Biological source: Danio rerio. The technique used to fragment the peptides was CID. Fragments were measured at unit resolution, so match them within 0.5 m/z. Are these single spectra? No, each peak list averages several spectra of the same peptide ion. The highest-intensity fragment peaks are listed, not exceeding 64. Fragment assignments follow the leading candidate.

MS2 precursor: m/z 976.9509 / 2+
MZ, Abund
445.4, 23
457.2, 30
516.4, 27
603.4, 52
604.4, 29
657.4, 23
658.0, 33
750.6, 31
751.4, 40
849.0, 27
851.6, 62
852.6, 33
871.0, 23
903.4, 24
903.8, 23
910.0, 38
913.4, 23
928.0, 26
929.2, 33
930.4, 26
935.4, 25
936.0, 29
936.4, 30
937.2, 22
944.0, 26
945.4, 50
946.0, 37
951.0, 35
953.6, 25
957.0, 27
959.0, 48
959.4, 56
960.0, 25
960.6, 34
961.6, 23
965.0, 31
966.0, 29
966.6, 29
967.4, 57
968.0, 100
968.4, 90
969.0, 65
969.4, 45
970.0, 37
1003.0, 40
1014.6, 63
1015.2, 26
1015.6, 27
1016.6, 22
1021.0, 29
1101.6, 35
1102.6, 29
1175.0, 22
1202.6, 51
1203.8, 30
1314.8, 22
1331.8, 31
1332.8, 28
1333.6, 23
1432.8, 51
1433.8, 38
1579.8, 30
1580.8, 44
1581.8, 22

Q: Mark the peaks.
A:
445.4 → y4
516.4 → y5 +A
603.4 → y6 +S
750.6 → y7 +F
851.6 → y8 +T
1014.6 → y9 +Y
1101.6 → y10 +S
1202.6 → y11 +T
1331.8 → y12 +E
1432.8 → y13 +T
1579.8 → y14 +F
903.4 → y16²⁺ +PE
751.4 → b6
657.4 → y12-H2O²⁺
968.0 → precursor-H2O²⁺
852.6 → y8 M+1
1332.8 → y12 M+1
1433.8 → y13 M+1

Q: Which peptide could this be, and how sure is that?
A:
- M(+15.99)PEFTETSYTFSAGQIK (0.99)

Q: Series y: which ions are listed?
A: y4, y5, y6, y7, y8, y9, y10, y11, y12, y13, y14 and y16.

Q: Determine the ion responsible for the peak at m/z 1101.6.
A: That peak, m/z 1101.6, is y10: the last 10 residues (SYTFSAGQIK), charge 1+.

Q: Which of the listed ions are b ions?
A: b6.